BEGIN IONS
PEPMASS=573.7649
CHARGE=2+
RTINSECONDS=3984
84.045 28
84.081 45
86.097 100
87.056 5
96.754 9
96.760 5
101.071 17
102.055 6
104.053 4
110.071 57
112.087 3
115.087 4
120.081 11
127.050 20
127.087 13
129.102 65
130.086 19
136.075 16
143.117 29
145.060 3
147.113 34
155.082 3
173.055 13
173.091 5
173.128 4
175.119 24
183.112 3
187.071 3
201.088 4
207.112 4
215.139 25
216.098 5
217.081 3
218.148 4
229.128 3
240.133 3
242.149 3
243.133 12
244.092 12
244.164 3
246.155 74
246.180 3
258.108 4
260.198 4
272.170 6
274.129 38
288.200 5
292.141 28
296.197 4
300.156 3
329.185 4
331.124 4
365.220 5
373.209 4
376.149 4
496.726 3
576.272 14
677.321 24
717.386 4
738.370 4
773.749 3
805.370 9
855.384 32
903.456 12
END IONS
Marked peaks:
- 84.081: imm. K-NH3
- 110.071: imm. H
- 120.081: imm. F
- 127.087: a2
- 129.102: y1-H2O
- 130.086: y1-NH3
- 136.075: imm. Y
- 147.113: y1
- 155.082: b2
- 218.148: y2
- 274.129: b3-H2O
- 292.141: b3
- 365.220: y3
- 376.149: internal PYD
- 496.726: y8 2+
- 855.384: y7
Candidates:
1) GPHPYDDFAK 0.98
PTMs: none
Elemental formula: C53H71N13O16
Calculated monoisotopic mass: 1145.5142 Da
Mass error: +0.9 ppm
From protein: 3-hydroxyacyl-CoA dehydrogenase type-2 (TRIADDRAFT_22420, B3RSU4)
Location: 101-110
Residues the ladder does not order: G1-P2, P4-D7

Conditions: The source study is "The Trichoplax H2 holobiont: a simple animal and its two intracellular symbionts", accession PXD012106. Sample organism: Trichoplax sp. H2. Digest: trypsin. Mass spectrometer Q Exactive, fragmentation HCD.